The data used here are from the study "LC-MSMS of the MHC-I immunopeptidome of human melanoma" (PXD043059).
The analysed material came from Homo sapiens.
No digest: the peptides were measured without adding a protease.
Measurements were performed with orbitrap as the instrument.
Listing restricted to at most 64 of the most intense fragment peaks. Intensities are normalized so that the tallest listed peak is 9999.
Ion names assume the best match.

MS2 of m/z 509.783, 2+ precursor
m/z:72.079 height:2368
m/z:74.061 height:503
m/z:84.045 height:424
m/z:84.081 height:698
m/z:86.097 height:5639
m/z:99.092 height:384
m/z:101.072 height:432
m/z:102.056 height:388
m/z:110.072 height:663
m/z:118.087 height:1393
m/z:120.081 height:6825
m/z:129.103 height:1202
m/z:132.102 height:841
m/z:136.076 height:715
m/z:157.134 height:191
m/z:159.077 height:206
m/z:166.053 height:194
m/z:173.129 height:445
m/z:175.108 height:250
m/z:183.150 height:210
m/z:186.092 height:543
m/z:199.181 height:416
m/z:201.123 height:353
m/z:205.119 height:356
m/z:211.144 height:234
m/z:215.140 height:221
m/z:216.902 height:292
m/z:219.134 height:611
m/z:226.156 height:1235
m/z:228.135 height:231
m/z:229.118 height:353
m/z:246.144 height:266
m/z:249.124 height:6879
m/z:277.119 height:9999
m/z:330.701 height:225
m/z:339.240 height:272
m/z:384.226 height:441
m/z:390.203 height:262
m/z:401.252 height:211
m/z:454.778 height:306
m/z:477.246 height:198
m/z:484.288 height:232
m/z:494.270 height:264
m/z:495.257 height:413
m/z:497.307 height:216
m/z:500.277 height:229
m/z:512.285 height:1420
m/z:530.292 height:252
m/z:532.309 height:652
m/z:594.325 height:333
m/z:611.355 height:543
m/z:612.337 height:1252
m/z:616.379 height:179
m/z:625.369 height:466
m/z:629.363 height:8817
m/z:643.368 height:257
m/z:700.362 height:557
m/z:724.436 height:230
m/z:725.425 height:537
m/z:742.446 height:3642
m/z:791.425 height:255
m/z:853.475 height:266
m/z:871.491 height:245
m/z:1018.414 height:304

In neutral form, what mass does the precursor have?
With 1.00728 as the proton mass, (m/z − 1.00728) × 2 = 1017.551 Da.

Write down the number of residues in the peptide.
Its length is 9 residues.

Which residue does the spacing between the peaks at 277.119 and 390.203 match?
Delta = 113.084; match: leucine or isoleucine (L/I) (residue mass 113.084).

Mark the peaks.
V immonium 72.079
T immonium 74.061
E-H2O immonium 84.045
K-NH3 immonium 84.081
L/I immonium 86.097
Q immonium 101.072
E immonium 102.056
y1 118.087
F immonium 120.081
internal-GT 159.077
internal-IP-CO 183.150
internal-IP 211.144
internal-PK 226.156
y2-H2O 228.135
y2-NH3 229.118
y2 246.144
a2 249.124
b2 277.119
internal-IPK 339.240
internal-PKGT 384.226
b3 390.203
internal-PKGTQ 512.285
y5 532.309
y6-H2O 611.355
y6-NH3 612.337
y6 629.363
y7-H2O 724.436
y7-NH3 725.425
y7 742.446
y8-H2O 853.475
y8 871.491

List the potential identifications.
FEIPKGTQV
Estimated confidence: 99%

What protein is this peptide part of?
Sedoheptulokinase (SHPK, Q9UHJ6), residues 245 to 253.

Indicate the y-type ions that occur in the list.
y1, y2, y5, y6, y7 and y8.